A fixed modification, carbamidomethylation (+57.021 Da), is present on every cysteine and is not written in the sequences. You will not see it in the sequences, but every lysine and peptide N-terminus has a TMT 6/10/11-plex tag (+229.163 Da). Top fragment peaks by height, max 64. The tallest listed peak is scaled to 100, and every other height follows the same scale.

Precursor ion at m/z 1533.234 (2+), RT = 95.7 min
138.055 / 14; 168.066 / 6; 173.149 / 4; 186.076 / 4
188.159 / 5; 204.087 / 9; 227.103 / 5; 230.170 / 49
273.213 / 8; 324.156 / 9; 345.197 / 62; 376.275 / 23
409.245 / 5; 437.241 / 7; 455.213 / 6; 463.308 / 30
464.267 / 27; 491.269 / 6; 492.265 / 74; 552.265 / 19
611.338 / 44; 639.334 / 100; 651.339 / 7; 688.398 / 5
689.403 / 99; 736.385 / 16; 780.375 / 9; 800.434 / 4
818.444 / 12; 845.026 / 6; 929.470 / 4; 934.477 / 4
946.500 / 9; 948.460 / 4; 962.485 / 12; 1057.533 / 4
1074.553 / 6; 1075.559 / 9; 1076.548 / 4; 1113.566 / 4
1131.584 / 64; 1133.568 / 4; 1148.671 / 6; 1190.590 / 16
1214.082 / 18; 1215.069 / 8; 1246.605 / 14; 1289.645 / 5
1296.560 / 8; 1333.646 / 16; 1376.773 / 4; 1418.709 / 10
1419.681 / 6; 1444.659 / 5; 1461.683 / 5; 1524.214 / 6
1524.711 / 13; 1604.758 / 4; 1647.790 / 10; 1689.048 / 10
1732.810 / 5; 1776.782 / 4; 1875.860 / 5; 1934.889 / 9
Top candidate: DFFPPEIDVEWQSN[Deamidated]GQQEPESK (secure)
PTMs: deamidation on N14
Elemental formula: C132[13C]8H203N29[15N]2O46
Monoisotopic mass: 3064.4708 Da
Cleavages seen: 19 of 21
Measured neutral mass: 3064.453 Da
Peak annotations:
- PE internal, 227.103
- cleaved tag, 230.170
- PPE internal, 324.156
- b1, 345.197
- y1, 376.275
- PPEI internal, 437.241
- PEID internal, 455.213
- y2, 463.308
- a2, 464.267
- b2, 492.265
- PPEID internal, 552.265
- a3, 611.338
- b3, 639.334
- y4, 689.403
- b4, 736.385
- y5-18, 800.434
- y5, 818.444
- y6-17, 929.470
- y6, 946.500
- b6, 962.485
- y7-17, 1057.533
- y7, 1074.553
- b7, 1075.559
- y8-18, 1113.566
- y8, 1131.584
- b8, 1190.590
- y19(2+), 1214.082
- y9, 1246.605
- b9, 1289.645
- y10, 1333.646
- b10, 1418.709
- y11-17, 1444.659
- y11, 1461.683
- precursor-18(2+), 1524.214
- precursor-17(2+), 1524.711
- b11, 1604.758
- y12, 1647.790
- b12, 1732.810
- y14, 1875.860
- b14, 1934.889

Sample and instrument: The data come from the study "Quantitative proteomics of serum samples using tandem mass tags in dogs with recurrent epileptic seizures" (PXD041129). The sample was prepared from Canis lupus. Conditions of this sample: material: serum. The protein sample was treated with trypsin for digestion. MS/MS acquired on Q Exactive.